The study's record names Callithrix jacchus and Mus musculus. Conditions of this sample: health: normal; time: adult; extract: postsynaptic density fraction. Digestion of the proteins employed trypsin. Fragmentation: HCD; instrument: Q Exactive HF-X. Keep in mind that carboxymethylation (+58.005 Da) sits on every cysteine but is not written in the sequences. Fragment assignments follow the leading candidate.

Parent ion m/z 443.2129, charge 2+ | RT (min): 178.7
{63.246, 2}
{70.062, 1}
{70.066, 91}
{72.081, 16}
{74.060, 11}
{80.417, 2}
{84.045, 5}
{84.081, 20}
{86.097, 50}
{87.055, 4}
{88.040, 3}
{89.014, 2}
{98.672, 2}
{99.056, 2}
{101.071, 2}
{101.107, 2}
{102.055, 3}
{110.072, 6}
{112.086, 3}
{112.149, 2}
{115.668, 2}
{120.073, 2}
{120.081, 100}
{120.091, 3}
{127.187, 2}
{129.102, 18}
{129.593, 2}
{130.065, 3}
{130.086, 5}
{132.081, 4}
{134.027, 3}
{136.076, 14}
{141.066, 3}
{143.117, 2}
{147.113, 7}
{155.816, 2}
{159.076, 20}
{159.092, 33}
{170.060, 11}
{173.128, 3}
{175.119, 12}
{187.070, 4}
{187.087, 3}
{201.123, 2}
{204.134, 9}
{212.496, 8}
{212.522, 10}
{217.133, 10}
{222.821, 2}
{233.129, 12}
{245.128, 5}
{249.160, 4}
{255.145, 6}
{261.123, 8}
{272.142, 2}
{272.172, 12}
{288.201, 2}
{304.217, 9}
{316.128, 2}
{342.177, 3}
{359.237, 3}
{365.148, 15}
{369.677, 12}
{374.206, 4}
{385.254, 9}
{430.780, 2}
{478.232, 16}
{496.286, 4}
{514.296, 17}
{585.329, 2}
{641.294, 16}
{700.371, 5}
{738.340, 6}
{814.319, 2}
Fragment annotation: 147.113 [y1]; 204.134 [y2]; 365.148 [y3]; 478.232 [y4]; 641.294 [y5]; 738.340 [y6]; 369.677 [y6 2+]; 245.128 [b2]; 129.102 [y1-H2O]; 130.086 [y1-NH3]; 217.133 [a2]; 233.129 [internal-PY-CO]; 261.123 [internal-PY]; 374.206 [internal-PYL]; 70.066 [immonium P]; 84.081 [immonium K-NH3]; 86.097 [immonium L/I]; 101.107 [immonium K]; 120.081 [immonium F]; 136.076 [immonium Y]
Putative peptide: FPYLCGK
Certainty: 0.99
Modifications: only the fixed ones
Calculated mass: 884.4102 Da
Explained intensity: 60%
Cleavages seen: 6 of 6
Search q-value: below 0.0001
Neutral mass: 884.411 Da
Stretches of unproven order: none